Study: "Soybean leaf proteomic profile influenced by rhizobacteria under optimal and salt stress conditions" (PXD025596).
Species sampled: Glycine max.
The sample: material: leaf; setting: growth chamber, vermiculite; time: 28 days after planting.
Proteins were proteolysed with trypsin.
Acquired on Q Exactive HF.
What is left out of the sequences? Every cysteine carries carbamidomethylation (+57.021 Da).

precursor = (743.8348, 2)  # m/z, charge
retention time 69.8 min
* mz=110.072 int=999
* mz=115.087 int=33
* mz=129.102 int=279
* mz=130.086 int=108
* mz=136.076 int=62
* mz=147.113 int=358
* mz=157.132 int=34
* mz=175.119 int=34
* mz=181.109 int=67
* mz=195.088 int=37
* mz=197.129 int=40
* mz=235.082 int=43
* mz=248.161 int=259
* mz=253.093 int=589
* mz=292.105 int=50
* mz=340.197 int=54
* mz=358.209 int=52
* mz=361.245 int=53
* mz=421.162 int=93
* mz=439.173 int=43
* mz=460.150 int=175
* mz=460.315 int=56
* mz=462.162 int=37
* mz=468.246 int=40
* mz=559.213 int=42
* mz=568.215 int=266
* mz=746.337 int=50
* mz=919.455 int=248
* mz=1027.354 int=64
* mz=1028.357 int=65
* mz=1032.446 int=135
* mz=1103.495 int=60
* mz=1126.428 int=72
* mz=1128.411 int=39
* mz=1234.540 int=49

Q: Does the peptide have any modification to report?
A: Modifications to report: none.

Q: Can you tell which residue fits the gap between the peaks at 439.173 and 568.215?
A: The gap amounts to 129.042; the matching residue is glutamate (E) at residue mass 129.043.

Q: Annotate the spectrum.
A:
147.113	y1
248.161	y2
361.245	y3
460.315	y4
919.455	y8
253.093	b2
439.173	b3
568.215	b4
1027.354	b8
1126.428	b9
129.102	y1-18
130.086	y1-17
235.082	b2-18
421.162	b3-18
460.150	int(PCSD)
110.072	imm(H)
1028.357	b8 M+1

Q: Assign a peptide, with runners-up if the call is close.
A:
* HDWEPCSDVITK | 0.99

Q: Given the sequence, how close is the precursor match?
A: The calculated m/z is 743.8352, so the error is -0.5 ppm.

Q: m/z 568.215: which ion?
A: mz=568.215; ion=b4; description=the first 4 residues (HDWE), charge 1+